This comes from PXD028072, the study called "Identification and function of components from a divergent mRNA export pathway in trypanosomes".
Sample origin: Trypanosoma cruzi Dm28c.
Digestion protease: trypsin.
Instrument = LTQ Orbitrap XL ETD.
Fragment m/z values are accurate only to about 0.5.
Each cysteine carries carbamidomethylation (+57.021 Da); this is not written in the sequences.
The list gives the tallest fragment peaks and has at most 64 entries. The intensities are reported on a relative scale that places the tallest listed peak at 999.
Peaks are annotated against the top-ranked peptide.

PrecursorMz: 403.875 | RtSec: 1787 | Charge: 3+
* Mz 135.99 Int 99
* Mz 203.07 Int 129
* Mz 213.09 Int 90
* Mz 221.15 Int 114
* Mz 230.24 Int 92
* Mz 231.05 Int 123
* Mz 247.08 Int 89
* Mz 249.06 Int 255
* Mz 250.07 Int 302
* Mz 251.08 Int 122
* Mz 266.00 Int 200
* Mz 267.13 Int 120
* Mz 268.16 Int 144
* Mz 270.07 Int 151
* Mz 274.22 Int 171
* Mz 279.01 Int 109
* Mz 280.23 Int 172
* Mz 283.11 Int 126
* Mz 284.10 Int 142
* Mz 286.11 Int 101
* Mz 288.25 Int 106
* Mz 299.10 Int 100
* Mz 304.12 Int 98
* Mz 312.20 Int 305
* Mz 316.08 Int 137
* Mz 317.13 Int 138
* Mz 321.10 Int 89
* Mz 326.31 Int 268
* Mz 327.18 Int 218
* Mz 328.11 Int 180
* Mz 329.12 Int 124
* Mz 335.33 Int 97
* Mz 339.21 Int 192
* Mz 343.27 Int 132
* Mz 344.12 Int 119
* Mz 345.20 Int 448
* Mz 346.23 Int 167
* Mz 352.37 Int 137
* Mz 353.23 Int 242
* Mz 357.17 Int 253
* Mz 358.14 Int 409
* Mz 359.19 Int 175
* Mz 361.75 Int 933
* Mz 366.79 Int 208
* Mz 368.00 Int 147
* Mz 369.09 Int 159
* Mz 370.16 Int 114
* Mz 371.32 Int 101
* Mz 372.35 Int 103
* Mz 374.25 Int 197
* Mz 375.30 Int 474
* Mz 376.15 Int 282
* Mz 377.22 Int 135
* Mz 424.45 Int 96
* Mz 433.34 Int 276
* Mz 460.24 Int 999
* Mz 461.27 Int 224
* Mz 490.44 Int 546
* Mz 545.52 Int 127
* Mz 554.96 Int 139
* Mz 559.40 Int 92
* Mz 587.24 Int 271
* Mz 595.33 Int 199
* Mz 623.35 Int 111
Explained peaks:
460.24 → y4
490.44 → y8^2+
345.20 → y3
312.20 → y5^2+
433.34 → b7^2+
587.24 → b5
461.27 → y4 13C
274.22 → y2
554.96 → y9^2+
203.07 → a2
231.05 → b2
623.35 → y5
135.99 → imm. Y
Best candidate: TEKDIYDAVR
Certainty: very high
Next best: none close
Molecular formula: C52H84N14O19
Calculated mass: 1208.6037 Da
Matched intensity: 30%
Bonds covered: 6 of 9
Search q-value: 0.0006
Neutral mass: 1208.603 Da
Stretches of unproven order: K3-I5, V9-R10